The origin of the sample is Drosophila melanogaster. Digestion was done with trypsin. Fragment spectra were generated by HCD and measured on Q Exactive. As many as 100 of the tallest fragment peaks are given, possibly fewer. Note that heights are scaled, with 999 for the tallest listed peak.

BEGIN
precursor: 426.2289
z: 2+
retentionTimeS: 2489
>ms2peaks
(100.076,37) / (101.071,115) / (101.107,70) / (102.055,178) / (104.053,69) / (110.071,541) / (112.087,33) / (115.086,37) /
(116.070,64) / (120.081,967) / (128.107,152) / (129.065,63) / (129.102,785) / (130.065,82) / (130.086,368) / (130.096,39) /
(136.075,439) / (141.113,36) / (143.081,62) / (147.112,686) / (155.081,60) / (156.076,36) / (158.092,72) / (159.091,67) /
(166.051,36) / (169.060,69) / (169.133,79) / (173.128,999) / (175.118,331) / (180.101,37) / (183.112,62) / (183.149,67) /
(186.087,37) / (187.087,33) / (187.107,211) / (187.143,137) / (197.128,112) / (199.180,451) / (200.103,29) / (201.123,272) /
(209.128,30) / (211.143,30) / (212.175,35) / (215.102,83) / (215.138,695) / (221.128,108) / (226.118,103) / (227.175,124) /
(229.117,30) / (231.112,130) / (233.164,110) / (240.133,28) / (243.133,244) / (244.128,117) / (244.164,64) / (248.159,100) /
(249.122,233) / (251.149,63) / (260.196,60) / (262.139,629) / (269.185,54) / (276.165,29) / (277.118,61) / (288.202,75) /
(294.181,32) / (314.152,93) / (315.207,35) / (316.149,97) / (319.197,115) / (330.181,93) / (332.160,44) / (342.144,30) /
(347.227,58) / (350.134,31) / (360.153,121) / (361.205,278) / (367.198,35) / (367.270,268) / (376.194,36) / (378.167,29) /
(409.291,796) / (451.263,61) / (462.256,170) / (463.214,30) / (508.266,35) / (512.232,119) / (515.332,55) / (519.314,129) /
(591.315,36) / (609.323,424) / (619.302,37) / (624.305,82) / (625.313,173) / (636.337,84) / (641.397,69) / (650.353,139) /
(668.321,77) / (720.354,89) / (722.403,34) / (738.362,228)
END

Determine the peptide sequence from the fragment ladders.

The precursor at m/z 426.2289 with charge 2+ has a neutral mass of 850.443 Da.

y ladder, starting at 19.018 for water plus a proton, read from the C-terminus:
y1 147.112: +128.094 = K
y2 262.139: +115.027 = D
y3 361.205: +99.066 = V
y4 462.256: +101.051 = T
y5 609.323: +147.067 = F
y6 738.362: +129.039 = E
Subtract the last y ion from the whole peptide (MH+): 113.09 = L/I

LEFTVDK matches; calculated mass 850.444 Da. The masses do not tell L from I, so that choice is not read from the ladders.

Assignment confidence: near certain
Matched peaks: imm(F) (120.081); y1-H2O (129.102); a2 (215.138); y1 (147.112); y2 (262.139); y5 (609.323); y1-NH3 (130.086); y3 (361.205); b2 (243.133); y6 (738.362); imm(E) (102.055); y4 (462.256); int(EFT-H2O) (360.153); y2-H2O (244.128); int(TVD) (316.149); y6-H2O (720.354); imm(K) (101.107); y5-H2O (591.315); int(FTVD) (463.214); int(EFT) (378.167)